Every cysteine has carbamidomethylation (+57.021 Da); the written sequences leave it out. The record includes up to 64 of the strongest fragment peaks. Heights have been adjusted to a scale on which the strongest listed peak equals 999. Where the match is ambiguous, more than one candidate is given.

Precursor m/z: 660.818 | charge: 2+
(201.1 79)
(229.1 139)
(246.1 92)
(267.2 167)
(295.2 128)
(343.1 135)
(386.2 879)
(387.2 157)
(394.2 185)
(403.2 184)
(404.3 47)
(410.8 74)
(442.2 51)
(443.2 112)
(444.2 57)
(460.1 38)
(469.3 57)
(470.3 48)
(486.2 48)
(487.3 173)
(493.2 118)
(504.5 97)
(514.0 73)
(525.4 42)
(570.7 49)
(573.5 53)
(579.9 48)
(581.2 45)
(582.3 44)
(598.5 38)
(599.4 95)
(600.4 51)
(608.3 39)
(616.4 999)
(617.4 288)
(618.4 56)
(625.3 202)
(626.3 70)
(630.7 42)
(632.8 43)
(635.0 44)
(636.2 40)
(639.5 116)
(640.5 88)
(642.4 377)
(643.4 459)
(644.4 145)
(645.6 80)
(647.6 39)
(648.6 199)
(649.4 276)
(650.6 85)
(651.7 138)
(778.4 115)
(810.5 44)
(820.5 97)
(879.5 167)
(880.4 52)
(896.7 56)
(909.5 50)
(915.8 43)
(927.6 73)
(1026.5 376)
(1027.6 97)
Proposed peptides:
1) FFFTEGVVSCK	firm, 99%
Matched intensity: 25% | Backbone bonds with an ion: 6 of 10 | Neutral mass: 1319.621 Da | Residues the ladder does not order: G6-V7, S9-K11
Fragment assignments: 1026.5 -> y9 | 649.4 -> y6 | 394.2 -> y3 | 267.2 -> a2 | 879.5 -> y8 | 651.7 -> parent-H2O^2 | 295.2 -> b2 | 493.2 -> y4 | 778.4 -> y7 | 1027.6 -> y9 13C | 927.6 -> b8 | 514.0 -> y9^2 | 880.4 -> y8 13C | 442.2 -> b3 | 909.5 -> b8-H2O | 810.5 -> b7-H2O | 525.4 -> b4-H2O

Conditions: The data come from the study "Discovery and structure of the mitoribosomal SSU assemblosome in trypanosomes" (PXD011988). Taxonomy: Trypanosoma brucei brucei TREU927. The peptides result from digestion with trypsin. Run on LTQ Orbitrap Elite. Fragment tolerance: 0.5 m/z.